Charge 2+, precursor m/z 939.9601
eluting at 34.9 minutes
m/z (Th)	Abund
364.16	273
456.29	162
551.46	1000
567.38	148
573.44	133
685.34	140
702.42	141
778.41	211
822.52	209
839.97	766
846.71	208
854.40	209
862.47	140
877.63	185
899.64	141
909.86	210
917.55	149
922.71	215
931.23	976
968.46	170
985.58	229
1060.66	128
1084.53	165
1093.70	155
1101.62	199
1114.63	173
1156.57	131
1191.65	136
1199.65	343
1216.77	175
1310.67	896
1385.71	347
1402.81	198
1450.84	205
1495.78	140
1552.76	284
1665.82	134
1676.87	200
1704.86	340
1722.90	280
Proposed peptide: AEYLWDVYHELRER
Probability: 0.99
Mods: none; Calculated monoisotopic mass: 1877.9060 Da; Explained intensity: 59%; Bond coverage: 9 of 13; Residues whose order the peaks leave open: A1-E2, Y8-H9, L11-E13
Annotation: 551.46 (y8^2), 931.23 (p-18^2), 839.97 (y12^2), 1385.71 (y10-17), 1199.65 (y9-17), 1704.86 (b13), 364.16 (b3), 985.58 (y7-17), 778.41 (b6), 822.52 (y6-17), 1676.87 (a13), 1101.62 (y8), 1402.81 (y10), 877.63 (b7), 1216.77 (y9), 1084.53 (y8-17), 702.42 (y5), 685.34 (y5-17), 573.44 (y4)

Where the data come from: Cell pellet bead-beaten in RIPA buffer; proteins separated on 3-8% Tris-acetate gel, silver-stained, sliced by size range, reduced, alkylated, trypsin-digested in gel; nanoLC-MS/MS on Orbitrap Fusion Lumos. The digesting enzyme was trypsin. The mass spectrometer was Orbitrap Fusion Lumos. Fragment m/z values are accurate only to about 0.5.